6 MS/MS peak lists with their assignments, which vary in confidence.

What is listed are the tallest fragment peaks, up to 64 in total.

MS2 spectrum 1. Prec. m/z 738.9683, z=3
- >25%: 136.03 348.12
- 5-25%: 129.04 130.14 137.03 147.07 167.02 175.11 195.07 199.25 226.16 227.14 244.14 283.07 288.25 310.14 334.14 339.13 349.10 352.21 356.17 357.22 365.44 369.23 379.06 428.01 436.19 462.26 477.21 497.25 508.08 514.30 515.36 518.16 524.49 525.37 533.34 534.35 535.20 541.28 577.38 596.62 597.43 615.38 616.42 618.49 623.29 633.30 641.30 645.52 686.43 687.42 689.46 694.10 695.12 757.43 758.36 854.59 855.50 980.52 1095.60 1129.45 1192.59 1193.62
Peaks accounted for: 175.11 is y1 | 288.25 is y2 | 369.23 is b4-H3PO4 | 428.01 is y8^2+ | 462.26 is y9-H3PO4^2+ | 514.30 is y4 | 515.36 is y4 13C | 615.38 is y5 | 616.42 is y5 13C | 633.30 is b6-H3PO4 | 645.52 is y13-H3PO4^2+ | 686.43 is y6 | 687.42 is y6 13C | 694.10 is y14-H3PO4^2+ or y13^2+ | 757.43 is y7 | 758.36 is y7 13C | 854.59 is y8 | 855.50 is y8 13C | 980.52 is y10-H3PO4 | 1095.60 is y11-H3PO4 | 1192.59 is y12-H3PO4
Suggested sequence: GNKS[+79.9663]PS[+79.9663]PPPDGS[+79.9663]PAATPEIR 0.99
Chemical formula: C84H138N25O39P3; Monoisotopic mass: 2213.8797 Da; Bonds covered: 7 of 19; Protein match: Myc box-dependent-interacting protein 1 (Bin1, O08539); Taxon: Mus musculus

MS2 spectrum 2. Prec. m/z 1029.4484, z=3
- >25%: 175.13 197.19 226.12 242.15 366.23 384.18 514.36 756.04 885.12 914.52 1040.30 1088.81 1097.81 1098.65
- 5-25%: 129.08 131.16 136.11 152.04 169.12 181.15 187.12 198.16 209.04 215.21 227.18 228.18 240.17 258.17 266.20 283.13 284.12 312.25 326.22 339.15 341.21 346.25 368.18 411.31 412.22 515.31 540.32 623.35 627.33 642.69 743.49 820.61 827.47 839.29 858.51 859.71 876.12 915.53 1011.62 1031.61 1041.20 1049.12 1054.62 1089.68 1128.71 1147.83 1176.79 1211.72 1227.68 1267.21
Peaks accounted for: no ion series assigned
Suggested sequence: unassigned

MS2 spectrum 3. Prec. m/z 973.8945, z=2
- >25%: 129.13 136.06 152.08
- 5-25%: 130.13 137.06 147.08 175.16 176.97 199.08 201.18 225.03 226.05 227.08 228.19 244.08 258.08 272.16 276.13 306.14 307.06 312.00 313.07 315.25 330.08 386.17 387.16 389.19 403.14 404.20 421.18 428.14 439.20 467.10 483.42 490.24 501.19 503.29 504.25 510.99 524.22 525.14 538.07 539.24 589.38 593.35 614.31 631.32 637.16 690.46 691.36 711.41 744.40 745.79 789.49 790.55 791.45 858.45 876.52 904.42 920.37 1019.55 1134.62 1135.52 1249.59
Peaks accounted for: 129.13 is y1-H2O | 147.08 is y1 | 225.03 is b2-H2O | 258.08 is y2-H2O | 276.13 is y2 | 312.00 is b3-H2O | 330.08 is b3 | 386.17 is y3-H2O | 387.16 is y3-NH3 | 439.20 is a4 | 467.10 is b4 | 503.29 is y4 | 524.22 is b5 | 593.35 is b6-H3PO4 | 614.31 is y5-NH3 | 631.32 is y5 | 744.40 is y6 | 858.45 is b7
Suggested sequence: LESHGS[+79.9663]S[+79.9663]EESLQVQEK 0.50 or LESHGS[+79.9663]SEES[+79.9663]LQVQEK 0.30 or LESHGSS[+79.9663]EES[+79.9663]LQVQEK 0.15
Too few site-determining ions to place the modification firmly.
Protein match: Versican core protein (Vcan, Q62059); Taxon: Mus musculus

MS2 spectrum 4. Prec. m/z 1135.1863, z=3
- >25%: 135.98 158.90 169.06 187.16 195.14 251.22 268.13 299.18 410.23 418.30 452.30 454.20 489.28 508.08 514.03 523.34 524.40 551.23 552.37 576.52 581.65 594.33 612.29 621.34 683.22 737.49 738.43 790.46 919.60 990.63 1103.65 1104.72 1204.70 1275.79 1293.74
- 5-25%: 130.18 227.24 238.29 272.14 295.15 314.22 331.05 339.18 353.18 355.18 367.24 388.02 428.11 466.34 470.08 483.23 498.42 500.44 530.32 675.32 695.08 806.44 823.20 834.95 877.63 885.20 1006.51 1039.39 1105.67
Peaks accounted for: no ion series assigned
Suggested sequence: none found

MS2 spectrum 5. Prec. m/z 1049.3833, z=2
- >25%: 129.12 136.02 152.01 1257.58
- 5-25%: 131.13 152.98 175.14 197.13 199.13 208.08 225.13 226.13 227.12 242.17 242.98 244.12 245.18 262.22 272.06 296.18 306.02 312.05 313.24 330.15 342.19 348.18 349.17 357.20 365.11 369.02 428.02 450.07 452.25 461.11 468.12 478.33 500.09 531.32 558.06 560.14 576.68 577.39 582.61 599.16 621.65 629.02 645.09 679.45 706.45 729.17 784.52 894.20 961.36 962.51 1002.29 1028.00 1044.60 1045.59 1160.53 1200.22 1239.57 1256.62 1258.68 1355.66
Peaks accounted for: 175.14 is y1 | 225.13 is b2-NH3 | 242.17 is b2 | 244.12 is y2-H2O | 262.22 is y2 | 349.17 is y3 | 357.20 is b3 | 531.32 is b5 | 577.39 is y5 | 706.45 is y6 | 784.52 is y13^2+ | 961.36 is y9-H3PO4 | 1002.29 is y8 | 1257.58 is y11-H3PO4 | 1258.68 is y11-H3PO4 13C
Suggested sequence: LQDSSDPDT[+79.9663]GS[+79.9663]EEEVSSR 0.40 or LQDSS[+79.9663]DPDTGS[+79.9663]EEEVSSR 0.30 or LQDS[+79.9663]SDPDTGS[+79.9663]EEEVSSR 0.20
Too few site-determining ions to place the modification firmly.
Protein match: Rho guanine nucleotide exchange factor 2 (Arhgef2, Q60875); Taxon: Mus musculus

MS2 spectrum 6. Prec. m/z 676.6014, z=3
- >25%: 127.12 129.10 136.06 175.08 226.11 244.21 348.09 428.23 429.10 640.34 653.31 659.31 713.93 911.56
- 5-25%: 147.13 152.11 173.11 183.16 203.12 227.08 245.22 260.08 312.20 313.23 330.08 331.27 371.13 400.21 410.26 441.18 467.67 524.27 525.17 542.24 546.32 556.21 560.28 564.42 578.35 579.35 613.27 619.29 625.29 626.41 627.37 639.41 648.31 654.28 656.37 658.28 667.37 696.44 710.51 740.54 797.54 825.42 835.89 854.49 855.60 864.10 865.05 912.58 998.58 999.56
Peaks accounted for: 129.10 is y1-H2O | 147.13 is y1 | 175.08 is a2 | 203.12 is b2 | 226.11 is y2-H2O | 244.21 is y2 | 260.08 is b3 | 331.27 is y3 | 410.26 is y4-H2O | 428.23 is y4 | 564.42 is y12^2+ | 619.29 is b6 | 639.41 is b14-H3PO4^2+ | 653.31 is y6 or y19^3+ | 656.37 is y14-H3PO4^2+ | 713.93 is y15-H3PO4^2+ | 740.54 is y7 | 797.54 is y8 | 835.89 is y17-H3PO4^2+ | 854.49 is y9 | 855.60 is y9 13C | 911.56 is y10 | 912.58 is y10 13C | 998.58 is y11 | 999.56 is y11 13C
Suggested sequence: AMGDEDS[+79.9663]DESGGGSPKPSPK 0.95
Chemical formula: C77H123N22O38PS; Monoisotopic mass: 2026.7827 Da; Bonds covered: 13 of 19; Protein match: Disks large-associated protein 4 (Dlgap4, B1AZP2); Taxon: Mus musculus

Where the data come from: Organism(s): Mus musculus. The instrument was Orbitrap Fusion Lumos. The fragment scans are low resolution (about ±0.5 m/z).